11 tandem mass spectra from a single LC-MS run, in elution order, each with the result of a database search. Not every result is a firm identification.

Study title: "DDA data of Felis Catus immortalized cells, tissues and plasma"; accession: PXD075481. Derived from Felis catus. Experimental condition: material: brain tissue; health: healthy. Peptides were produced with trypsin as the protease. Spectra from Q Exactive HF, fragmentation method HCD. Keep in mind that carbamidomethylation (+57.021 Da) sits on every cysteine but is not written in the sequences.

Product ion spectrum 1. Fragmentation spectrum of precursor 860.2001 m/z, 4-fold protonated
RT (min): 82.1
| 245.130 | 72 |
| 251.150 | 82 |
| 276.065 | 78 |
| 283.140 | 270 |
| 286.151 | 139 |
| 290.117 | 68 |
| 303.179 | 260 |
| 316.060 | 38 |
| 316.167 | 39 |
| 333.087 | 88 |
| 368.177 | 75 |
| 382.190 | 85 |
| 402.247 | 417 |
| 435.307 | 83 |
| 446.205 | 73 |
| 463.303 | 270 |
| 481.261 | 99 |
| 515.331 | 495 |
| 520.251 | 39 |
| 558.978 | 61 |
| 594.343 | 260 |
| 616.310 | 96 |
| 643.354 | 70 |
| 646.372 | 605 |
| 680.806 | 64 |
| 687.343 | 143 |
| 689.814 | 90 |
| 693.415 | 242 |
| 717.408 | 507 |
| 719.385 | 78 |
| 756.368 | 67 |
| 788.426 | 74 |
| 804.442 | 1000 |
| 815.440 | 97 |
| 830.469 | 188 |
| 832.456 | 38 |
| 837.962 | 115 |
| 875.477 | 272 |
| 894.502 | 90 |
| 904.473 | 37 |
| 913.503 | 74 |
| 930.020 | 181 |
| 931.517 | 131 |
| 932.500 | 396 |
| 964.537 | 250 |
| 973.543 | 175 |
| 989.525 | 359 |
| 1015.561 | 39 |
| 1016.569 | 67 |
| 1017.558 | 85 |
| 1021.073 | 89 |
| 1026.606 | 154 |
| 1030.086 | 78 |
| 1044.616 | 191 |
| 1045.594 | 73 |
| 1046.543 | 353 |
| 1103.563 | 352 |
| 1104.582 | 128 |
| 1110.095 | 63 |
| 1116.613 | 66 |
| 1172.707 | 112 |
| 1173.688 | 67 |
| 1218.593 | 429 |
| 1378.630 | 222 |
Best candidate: IVIHMVHTLKPGQYGLASICN(deam)GGGGASAMLVQR at M+1
Probability: 90%
Protein match: Acetyl-CoA acetyltransferase, mitochondrial (ACAT1, A0ABI7XE45); Order not shown by the fragments: I1-H4, P11-G15, Q32-R33
Fragment matches: {"245.130": "internal-ML", "251.150": "internal-IH", "276.065": "internal-CN(deam)", "283.140": "internal-PGQ", "286.151": "y2-NH3", "290.117": "internal-SAM", "303.179": "y2", "316.167": "internal-AML", "333.087": "internal-CN(deam)G", "368.177": "internal-HMV", "382.190": "internal-IHM", "402.247": "y3", "435.307": "a4", "446.205": "internal-PGQY", "463.303": "b4", "481.261": "internal-VIHM", "515.331": "y4", "558.978": "b15^3", "594.343": "b5", "616.310": "internal-PGQYGL", "646.372": "y5", "680.806": "y14-H2O^2", "689.814": "y14^2", "693.415": "b6", "717.408": "y6", "804.442": "y7", "830.469": "b7", "837.962": "b15^2", "875.477": "y8", "894.502": "b16^2", "913.503": "b8-H2O", "930.020": "b17^2", "931.517": "b8", "932.500": "y9", "964.537": "b18-H2O^2", "973.543": "b18^2", "989.525": "y10", "1021.073": "b19-H2O^2", "1026.606": "b9-H2O", "1030.086": "b19^2", "1044.616": "b9", "1046.543": "y11", "1103.563": "y12", "1110.095": "b20^2", "1172.707": "b10", "1218.593": "y13", "1378.630": "y14"}

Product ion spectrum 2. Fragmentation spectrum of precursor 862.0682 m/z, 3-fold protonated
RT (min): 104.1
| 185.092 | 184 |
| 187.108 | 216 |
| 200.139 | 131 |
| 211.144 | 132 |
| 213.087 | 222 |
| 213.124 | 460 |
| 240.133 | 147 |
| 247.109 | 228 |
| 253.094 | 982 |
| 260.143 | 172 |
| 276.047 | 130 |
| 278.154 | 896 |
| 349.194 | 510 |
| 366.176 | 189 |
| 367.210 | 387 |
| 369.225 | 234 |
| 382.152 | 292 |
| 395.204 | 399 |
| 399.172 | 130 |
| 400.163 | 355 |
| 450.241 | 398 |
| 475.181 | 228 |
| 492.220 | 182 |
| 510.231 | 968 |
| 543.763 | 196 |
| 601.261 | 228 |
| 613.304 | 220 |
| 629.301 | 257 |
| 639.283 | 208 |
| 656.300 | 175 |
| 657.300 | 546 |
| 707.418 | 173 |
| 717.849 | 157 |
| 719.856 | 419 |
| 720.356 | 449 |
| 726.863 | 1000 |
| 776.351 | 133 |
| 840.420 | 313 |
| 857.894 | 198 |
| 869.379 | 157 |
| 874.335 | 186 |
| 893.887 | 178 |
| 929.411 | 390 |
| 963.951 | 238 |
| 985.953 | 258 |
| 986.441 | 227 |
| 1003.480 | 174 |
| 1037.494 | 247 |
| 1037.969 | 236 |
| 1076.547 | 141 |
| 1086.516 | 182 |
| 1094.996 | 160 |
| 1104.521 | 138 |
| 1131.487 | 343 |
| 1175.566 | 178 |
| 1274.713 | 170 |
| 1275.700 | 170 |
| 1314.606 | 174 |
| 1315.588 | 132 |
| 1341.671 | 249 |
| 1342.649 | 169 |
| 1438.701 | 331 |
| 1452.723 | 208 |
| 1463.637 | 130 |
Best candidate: GSIHDFPDFDPSRDAEALYTAMK at M+1
Probability: 99%
Protein match: Annexin (ANXA6, A0ABI7Y8N5); Order not shown by the fragments: G1-H4, P7-D8, F9-D10, P11-E16, M22-K23
Fragment matches: {"185.092": "internal-PS", "213.087": "internal-PD", "240.133": "b3-H2O", "253.094": "internal-HD", "260.143": "y2-H2O", "278.154": "y2", "349.194": "y3", "366.176": "internal-IHD", "367.210": "a4", "395.204": "b4", "400.163": "internal-HDF", "450.241": "y4", "475.181": "internal-DFPD", "492.220": "b5-H2O", "510.231": "b5", "613.304": "y5", "639.283": "b6-H2O", "656.300": "internal-PSRDAE", "657.300": "b6", "717.849": "y13-H2O^2", "726.863": "y13^2", "869.379": "b8", "893.887": "b16^2", "929.411": "b17^2", "963.951": "y17^2", "985.953": "b18^2", "1037.494": "y18^2", "1094.996": "y19^2", "1131.487": "b10", "1452.723": "y13"}

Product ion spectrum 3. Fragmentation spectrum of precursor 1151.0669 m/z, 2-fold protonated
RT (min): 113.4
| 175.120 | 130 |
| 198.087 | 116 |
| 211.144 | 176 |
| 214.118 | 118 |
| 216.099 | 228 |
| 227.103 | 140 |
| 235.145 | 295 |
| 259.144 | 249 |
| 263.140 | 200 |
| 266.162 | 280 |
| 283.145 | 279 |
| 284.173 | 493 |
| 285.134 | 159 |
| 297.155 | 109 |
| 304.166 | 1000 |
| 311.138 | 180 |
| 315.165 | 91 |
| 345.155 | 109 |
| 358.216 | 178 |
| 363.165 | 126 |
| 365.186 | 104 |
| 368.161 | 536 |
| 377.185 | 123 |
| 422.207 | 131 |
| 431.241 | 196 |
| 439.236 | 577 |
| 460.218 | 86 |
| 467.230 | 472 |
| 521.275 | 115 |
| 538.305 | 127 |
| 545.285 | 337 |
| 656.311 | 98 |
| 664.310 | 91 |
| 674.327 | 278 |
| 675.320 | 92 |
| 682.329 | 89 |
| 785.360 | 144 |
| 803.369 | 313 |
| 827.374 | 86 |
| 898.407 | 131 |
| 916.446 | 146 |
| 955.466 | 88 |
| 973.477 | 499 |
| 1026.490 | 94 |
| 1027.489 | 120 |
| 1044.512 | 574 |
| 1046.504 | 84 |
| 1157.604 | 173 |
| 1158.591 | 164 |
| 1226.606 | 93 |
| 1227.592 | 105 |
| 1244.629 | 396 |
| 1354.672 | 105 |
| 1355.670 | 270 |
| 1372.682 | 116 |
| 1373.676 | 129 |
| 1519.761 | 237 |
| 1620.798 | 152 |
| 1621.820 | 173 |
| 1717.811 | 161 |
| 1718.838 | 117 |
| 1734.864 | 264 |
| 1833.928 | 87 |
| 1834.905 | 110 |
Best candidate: VGFYVNTFQSIAGLEENFHK at M+1
Probability: 65%
Close rivals: VGFYVN(deam)TFQSIAGLEENFHK [15%]
Protein match: Bridging integrator 1 (BIN1, A0ABI7YY02)
Fragment matches (top candidate): {"198.087": "internal-NT-H2O", "214.118": "internal-VN", "216.099": "internal-NT", "235.145": "internal-YV-CO", "263.140": "internal-YV", "266.162": "y2-H2O", "283.145": "internal-FY-CO", "284.173": "y2", "285.134": "internal-FH", "297.155": "internal-VNT-H2O", "304.166": "b3", "311.138": "internal-FY", "315.165": "internal-VNT", "345.155": "internal-NTF-H2O", "363.165": "internal-NTF", "368.161": "internal-GFY", "377.185": "internal-YVN", "431.241": "y3", "439.236": "a4", "467.230": "b4", "545.285": "y4", "656.311": "y5-H2O", "674.327": "y5", "785.360": "y6-H2O", "803.369": "y6", "916.446": "y7", "955.466": "y8-H2O", "973.477": "y8", "1026.490": "y9-H2O", "1027.489": "y9-NH3", "1044.512": "y9", "1157.604": "y10", "1226.606": "y11-H2O", "1227.592": "y11-NH3", "1244.629": "y11", "1354.672": "y12-H2O", "1355.670": "y12-NH3", "1372.682": "y12", "1373.676": "y12 13C", "1519.761": "y13", "1620.798": "y14", "1717.811": "y15-NH3", "1734.864": "y15", "1833.928": "y16"}

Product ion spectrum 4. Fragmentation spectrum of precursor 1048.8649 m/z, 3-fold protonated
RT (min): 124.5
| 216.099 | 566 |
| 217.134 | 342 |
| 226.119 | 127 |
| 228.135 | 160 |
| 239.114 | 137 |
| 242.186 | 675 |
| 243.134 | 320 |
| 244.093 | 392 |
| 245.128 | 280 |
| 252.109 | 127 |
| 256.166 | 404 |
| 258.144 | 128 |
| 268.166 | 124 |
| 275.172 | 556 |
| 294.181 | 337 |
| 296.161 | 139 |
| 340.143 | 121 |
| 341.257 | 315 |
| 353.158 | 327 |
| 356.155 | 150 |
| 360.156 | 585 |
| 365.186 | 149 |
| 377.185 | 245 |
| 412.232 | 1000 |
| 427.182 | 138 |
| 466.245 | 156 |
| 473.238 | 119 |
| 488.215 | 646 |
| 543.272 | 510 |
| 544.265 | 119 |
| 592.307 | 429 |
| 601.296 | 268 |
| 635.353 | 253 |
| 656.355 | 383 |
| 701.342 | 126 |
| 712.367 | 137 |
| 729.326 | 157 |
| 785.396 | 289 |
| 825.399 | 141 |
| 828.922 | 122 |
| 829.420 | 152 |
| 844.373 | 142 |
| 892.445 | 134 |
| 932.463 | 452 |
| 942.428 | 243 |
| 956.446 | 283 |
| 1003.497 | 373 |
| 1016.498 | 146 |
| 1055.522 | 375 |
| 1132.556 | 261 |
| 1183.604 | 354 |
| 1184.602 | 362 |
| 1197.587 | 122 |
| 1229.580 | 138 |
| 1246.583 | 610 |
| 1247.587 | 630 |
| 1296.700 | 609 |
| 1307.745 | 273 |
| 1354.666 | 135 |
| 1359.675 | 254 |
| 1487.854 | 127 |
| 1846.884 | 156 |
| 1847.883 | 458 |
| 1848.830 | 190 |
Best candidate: IKVDEFVTHNLPFDQINEAFELMHAGK at M+2
Probability: 98%
Protein match: S-(hydroxymethyl)glutathione dehydrogenase (ADH5, A0ABI7ZZ88); Order not shown by the fragments: I1-K2, D4-N10, P12-Q15, A25-K27
Fragment matches: {"216.099": "internal-DQ-CO", "217.134": "internal-PF-CO", "228.135": "internal-NL", "239.114": "internal-TH", "242.186": "b2", "243.134": "internal-EL", "244.093": "internal-DQ", "245.128": "internal-PF", "252.109": "internal-HN", "258.144": "y3-NH3", "275.172": "y3", "340.143": "internal-MHA", "341.257": "b3", "353.158": "internal-THN", "360.156": "internal-PFD", "412.232": "y4", "473.238": "internal-LPFD", "488.215": "internal-PFDQ", "543.272": "y5", "592.307": "b10^2", "601.296": "internal-PFDQI", "656.355": "y6", "785.396": "y7", "892.445": "b15^2", "932.463": "y8", "1003.497": "y9", "1132.556": "y10", "1183.604": "b10", "1184.602": "b10 13C", "1197.587": "y21-NH3^2", "1229.580": "y11-NH3", "1246.583": "y11", "1247.587": "y11 13C", "1296.700": "b11", "1359.675": "y12", "1846.884": "y16", "1847.883": "y16 13C"}

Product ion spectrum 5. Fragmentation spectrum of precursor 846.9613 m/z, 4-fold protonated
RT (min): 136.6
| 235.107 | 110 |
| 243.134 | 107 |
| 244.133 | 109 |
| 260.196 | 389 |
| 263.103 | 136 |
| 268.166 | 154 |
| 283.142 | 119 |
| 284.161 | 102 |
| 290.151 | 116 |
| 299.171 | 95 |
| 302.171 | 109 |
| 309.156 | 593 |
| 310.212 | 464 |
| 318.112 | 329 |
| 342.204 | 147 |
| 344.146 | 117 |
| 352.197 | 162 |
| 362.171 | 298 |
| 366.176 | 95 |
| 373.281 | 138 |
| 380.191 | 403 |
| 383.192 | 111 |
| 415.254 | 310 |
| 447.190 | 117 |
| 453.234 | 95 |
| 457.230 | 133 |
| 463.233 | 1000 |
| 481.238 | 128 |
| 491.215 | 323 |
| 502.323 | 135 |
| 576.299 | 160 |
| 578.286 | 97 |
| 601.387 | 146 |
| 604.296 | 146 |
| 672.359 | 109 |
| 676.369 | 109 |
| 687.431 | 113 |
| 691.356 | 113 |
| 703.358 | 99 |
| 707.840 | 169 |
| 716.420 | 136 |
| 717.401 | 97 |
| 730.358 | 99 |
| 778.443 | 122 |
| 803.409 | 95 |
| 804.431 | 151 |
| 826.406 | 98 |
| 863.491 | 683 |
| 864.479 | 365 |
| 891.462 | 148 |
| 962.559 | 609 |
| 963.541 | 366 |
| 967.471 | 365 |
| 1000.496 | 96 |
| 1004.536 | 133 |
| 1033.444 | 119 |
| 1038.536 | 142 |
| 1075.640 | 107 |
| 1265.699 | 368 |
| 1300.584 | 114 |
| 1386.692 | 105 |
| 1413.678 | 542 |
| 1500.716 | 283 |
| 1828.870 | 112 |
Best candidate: LTISPDYAYGATGHPGIIPPNATLVFDVELLK at M+2
Probability: 90%
Order not shown by the fragments: L1-S4, P5-I18, P19-T23, L31-K32
Fragment matches: {"260.196": "y2", "268.166": "internal-PGI", "283.142": "internal-PNA", "284.161": "internal-TIS-H2O", "302.171": "internal-TIS", "309.156": "internal-PPN", "310.212": "b3-H2O", "342.204": "internal-VEL", "344.146": "internal-DVE", "362.171": "internal-VFD", "373.281": "y3", "380.191": "internal-PPNA", "415.254": "b4", "447.190": "internal-PDYA", "457.230": "internal-DVEL", "481.238": "internal-PPNAT", "491.215": "internal-FDVE", "502.323": "y4", "601.387": "y5", "716.420": "y6", "778.443": "y14^2", "863.491": "y7", "962.559": "y8", "1075.640": "y9"}

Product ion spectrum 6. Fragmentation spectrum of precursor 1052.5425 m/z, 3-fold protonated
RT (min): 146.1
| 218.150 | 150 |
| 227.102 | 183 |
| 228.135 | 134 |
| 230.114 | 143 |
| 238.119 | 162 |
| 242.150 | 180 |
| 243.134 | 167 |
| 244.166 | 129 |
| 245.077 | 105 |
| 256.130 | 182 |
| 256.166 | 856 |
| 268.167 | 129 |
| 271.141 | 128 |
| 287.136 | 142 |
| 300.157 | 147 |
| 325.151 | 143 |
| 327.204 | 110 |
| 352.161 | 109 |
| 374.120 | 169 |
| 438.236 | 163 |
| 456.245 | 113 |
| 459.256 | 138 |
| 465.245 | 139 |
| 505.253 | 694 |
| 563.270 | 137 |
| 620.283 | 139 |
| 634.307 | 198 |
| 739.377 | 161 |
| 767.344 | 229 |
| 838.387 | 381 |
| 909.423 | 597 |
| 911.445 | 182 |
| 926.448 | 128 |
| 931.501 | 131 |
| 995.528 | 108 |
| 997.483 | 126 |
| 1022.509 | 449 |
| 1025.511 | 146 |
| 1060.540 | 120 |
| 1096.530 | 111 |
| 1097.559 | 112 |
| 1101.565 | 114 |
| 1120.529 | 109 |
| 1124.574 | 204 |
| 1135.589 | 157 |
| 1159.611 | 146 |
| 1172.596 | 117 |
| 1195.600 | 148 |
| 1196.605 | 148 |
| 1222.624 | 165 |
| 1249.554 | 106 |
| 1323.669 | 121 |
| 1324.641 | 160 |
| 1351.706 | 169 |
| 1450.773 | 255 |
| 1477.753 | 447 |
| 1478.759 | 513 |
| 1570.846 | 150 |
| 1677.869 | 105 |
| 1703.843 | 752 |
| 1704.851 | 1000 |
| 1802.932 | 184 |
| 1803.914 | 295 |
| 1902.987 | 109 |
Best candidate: SLGNVIDPDVVINGGQDQSKEPPYGADVLR at M+3
Probability: 40%
Close rivals: PMNIQLVTSQIDTQRRPAQSVNRGGMTR at M+1 [5%]
Fragment matches (top candidate): {"911.445": "b9", "1022.509": "y19^2", "1450.773": "b15", "1803.914": "b18-H2O"}

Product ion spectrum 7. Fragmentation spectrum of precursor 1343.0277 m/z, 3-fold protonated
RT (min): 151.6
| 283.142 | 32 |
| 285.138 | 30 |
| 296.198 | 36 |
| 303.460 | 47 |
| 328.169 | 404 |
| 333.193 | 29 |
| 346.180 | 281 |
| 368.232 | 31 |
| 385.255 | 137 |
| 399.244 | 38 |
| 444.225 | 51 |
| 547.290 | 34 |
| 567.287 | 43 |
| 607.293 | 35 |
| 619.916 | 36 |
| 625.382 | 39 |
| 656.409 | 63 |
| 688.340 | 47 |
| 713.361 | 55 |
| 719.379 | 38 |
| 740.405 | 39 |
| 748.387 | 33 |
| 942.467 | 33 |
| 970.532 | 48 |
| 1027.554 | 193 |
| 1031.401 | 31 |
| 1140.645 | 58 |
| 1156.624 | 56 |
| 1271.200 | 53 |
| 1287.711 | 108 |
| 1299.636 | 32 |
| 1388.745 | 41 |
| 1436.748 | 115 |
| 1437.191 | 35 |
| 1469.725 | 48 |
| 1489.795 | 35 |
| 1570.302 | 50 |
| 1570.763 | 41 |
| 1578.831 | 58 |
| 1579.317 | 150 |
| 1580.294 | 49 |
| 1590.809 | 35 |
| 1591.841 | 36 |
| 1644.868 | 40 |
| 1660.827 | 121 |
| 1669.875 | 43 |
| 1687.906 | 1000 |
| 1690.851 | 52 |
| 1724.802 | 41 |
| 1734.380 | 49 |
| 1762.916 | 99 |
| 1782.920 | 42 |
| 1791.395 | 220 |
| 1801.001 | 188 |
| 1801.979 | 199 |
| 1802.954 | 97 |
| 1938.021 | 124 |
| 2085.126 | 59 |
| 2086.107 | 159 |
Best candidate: MLTVGGFYGLDESDLDKVFHLPTTTFIGGQESALPLR at M+2
Probability: 90%
Protein match: 2-oxoglutarate dehydrogenase complex component E1 (OGDH, A0ABI7XWC9); Order not shown by the fragments: M1-T3, V4-Y8, G9-D16, K17-V18, P22-T23, G29-E31, S32-L34, P35-R37
Fragment matches: {"328.169": "b3-H2O", "346.180": "b3", "368.232": "y3-NH3", "385.255": "y3", "656.409": "y6", "688.340": "b7-H2O", "970.532": "y9", "1027.554": "y10", "1140.645": "y11", "1156.624": "y21^2", "1287.711": "y12", "1388.745": "y13", "1489.795": "y14", "1570.302": "y29-NH3^2", "1578.831": "y29^2", "1669.875": "y16-H2O", "1687.906": "y16", "1801.001": "y17", "1938.021": "y18", "2085.126": "y19"}

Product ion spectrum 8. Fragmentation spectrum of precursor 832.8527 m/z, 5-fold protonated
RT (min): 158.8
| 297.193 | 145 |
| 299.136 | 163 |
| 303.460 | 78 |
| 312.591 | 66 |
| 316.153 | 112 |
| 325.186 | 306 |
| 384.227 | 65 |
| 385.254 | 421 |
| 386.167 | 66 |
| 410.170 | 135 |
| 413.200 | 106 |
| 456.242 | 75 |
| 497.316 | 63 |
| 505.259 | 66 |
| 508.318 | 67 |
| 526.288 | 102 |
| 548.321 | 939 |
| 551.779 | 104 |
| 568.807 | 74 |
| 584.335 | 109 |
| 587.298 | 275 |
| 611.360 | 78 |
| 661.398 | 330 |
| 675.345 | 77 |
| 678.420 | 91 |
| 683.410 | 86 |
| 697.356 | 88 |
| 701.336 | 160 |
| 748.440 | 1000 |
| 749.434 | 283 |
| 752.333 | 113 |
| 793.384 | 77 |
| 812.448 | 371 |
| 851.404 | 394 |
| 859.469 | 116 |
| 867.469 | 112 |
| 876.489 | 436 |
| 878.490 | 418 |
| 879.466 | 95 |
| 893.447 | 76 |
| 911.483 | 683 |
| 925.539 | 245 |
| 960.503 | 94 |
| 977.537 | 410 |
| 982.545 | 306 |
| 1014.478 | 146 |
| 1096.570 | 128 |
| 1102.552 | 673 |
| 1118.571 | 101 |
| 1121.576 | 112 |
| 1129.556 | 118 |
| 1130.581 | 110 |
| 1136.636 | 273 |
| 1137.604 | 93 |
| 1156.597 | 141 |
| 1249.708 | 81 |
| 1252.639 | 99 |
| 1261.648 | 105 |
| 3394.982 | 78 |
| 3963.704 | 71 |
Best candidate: TGKPLSVELGPGIM(ox)GAIFDGIQRPLSDISSQTQSIYIPR at M+2
Probability: 75%
Close rivals: TGKPLSVELGPGIM(ox)GAIFDGIQ(deam)RPLSDISSQTQSIYIPR at M+1 [10%]; TGKPLSVELGPGIM(ox)GAIFDGIQRPLSDISSQ(deam)TQSIYIPR at M+1 [5%]
Protein match: V-type proton ATPase catalytic subunit A (ATP6V1A, A0ABI7XGE4)
Fragment matches (top candidate): {"325.186": "internal-LGPG", "384.227": "b4", "385.254": "y3", "413.200": "internal-PLSD", "497.316": "b5", "526.288": "internal-PLSVE", "548.321": "y4", "584.335": "b6", "661.398": "y5", "683.410": "b7", "748.440": "y6", "812.448": "b8", "859.469": "y7-NH3", "876.489": "y7", "925.539": "b9", "960.503": "b28^3", "977.537": "y8", "982.545": "b10", "1121.576": "y20-NH3^2", "1136.636": "b12", "1137.604": "b33^3", "1249.708": "b13", "1252.639": "y22-NH3^2", "1261.648": "y11-H2O"}

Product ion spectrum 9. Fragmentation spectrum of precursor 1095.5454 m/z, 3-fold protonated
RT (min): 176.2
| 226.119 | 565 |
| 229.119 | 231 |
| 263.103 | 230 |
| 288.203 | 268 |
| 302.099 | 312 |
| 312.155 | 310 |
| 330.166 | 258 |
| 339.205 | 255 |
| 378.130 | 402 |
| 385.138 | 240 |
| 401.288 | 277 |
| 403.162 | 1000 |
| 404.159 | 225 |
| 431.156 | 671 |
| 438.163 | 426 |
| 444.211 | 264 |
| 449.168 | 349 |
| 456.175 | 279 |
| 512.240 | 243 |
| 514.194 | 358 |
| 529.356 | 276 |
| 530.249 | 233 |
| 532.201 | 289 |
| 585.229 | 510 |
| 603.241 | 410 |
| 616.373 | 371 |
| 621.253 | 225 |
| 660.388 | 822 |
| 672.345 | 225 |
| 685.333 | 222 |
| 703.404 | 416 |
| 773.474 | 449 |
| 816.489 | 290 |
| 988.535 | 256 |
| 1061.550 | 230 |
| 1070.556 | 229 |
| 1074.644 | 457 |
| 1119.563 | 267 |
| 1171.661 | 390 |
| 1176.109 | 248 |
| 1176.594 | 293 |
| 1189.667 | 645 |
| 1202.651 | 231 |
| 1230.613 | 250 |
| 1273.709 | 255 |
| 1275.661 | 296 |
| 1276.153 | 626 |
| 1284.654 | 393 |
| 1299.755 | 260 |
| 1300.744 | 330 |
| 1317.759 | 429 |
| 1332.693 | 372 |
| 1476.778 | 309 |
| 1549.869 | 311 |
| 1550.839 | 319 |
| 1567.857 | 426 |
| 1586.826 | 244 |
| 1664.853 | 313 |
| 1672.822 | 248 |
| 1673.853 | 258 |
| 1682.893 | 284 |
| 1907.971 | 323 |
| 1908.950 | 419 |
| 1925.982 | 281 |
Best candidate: no peptide assigned

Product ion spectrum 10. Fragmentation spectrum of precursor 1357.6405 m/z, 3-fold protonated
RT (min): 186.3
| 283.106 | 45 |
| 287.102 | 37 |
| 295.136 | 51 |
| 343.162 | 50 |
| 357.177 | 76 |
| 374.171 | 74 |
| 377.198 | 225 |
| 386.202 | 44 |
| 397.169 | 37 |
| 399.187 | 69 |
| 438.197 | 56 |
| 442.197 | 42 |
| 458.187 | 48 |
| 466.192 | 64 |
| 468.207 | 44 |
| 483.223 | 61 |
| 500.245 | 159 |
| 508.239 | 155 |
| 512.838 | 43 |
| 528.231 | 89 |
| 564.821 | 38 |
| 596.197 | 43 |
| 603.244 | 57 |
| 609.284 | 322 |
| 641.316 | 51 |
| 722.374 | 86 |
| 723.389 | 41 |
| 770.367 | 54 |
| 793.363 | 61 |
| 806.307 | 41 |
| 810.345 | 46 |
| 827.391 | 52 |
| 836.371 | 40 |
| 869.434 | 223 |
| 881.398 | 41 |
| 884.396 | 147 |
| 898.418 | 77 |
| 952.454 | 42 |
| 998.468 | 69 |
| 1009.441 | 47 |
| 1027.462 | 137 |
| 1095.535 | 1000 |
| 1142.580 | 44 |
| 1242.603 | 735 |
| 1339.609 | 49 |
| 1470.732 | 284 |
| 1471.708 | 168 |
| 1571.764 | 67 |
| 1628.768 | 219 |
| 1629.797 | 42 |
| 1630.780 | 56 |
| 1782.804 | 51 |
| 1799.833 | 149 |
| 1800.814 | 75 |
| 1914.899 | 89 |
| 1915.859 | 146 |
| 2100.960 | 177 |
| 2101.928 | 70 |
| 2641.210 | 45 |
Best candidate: SLGQNPTEAELRDM(ox)VGEIDRDGNGSVDFPEFLGMMAR at M+1
Probability: 35%
Close rivals: SLGQNPTEAELRDM(ox)VGEIDRDGN(deam)GSVDFPEFLGMMAR [15%]
Fragment matches (top candidate): {"377.198": "y3", "386.202": "b4", "483.223": "b5-NH3", "500.245": "b5", "508.239": "y4", "770.367": "y14-NH3^2", "827.391": "b8", "881.398": "b9-NH3", "898.418": "b9", "1009.441": "b10-H2O", "1027.462": "b10", "2641.210": "b25-NH3"}

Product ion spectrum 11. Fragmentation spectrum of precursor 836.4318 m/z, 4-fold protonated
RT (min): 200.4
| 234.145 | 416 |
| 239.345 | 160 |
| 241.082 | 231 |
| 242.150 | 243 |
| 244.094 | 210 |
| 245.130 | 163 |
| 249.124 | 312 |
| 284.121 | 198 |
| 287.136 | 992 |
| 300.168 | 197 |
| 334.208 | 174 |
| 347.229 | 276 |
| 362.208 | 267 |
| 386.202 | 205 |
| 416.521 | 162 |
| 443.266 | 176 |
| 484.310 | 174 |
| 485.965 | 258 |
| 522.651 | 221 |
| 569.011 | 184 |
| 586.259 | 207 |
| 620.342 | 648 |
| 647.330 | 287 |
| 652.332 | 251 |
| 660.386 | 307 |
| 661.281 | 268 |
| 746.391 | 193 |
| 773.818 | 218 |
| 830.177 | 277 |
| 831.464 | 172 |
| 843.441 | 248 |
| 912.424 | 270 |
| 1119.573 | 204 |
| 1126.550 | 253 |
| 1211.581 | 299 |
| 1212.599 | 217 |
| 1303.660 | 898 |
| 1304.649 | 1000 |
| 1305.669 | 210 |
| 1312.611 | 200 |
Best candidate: GGEEPLPEGLFWLLVTGQIPTEEQVSWLSK at M+3
Probability: 45%
Close rivals: GGEEPLPEGLFWLLVTGQ(deam)IPTEEQVSWLSK at M+2 [15%]
Fragment matches (top candidate): {"234.145": "y2", "244.094": "b3", "287.136": "internal-TGQ", "347.229": "y3", "386.202": "internal-VTGQ", "620.342": "y5", "652.332": "y11^2", "1126.550": "b11", "1303.660": "y11", "1312.611": "b12"}